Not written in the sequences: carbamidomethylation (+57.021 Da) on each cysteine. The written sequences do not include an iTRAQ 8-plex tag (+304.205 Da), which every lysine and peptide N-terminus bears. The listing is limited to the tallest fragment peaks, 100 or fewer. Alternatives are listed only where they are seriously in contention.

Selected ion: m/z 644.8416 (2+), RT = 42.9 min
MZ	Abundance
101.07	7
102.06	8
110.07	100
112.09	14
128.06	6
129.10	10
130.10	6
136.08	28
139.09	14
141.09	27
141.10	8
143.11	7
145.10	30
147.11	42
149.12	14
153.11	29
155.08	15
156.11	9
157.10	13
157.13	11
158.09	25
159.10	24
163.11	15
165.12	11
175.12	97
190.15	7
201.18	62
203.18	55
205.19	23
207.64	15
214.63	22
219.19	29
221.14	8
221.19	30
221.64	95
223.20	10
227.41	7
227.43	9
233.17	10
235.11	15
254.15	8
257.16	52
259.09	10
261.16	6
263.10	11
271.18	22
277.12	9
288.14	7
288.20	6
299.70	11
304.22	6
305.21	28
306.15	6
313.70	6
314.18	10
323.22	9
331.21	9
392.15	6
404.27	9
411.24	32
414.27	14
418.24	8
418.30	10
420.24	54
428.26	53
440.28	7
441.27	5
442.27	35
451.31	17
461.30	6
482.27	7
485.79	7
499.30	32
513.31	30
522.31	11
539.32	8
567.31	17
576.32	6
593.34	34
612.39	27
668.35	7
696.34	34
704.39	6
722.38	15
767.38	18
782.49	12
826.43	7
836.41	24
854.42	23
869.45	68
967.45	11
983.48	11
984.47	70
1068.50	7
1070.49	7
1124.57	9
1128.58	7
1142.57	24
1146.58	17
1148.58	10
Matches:
  DFEASFIR (0.99)
Modifications: only the fixed ones; Elemental formula: C52[13C]7H89N14[15N]O17; Precursor mass error: -6.2 ppm; Explained intensity: 26%; Bond coverage: 7 of 7; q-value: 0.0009; Protein match: RNA 3'-terminal phosphate cyclase-like protein (RCL1, A0A8C2S5F2); Residues: 46-53; Order taken from the database: none
Fragment assignments: y1 175.12, y7 869.45, b1 420.24, y5 593.34, b3 696.34, y1-NH3 158.09, b5-H2O 836.41, b5 854.42, y2-NH3 271.18, b4 767.38, b2 567.31, y6 722.38, imm. R-NH3 112.09, y4 522.31, b6-H2O 983.48, a2 539.32, imm. E 102.06, y3-NH3 418.24, a3 668.35, a5 826.43, y2 288.20, y5-NH3 576.32

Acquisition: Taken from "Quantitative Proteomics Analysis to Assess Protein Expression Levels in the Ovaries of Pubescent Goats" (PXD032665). The biological source of the sample is Capra hircus. Sample conditions: strain: Anhui white goat; material: ovary; itraq mix: prepubertal and pubertal ovaries. The peptides come from proteins digested with trypsin. Data acquired on Q Exactive HF.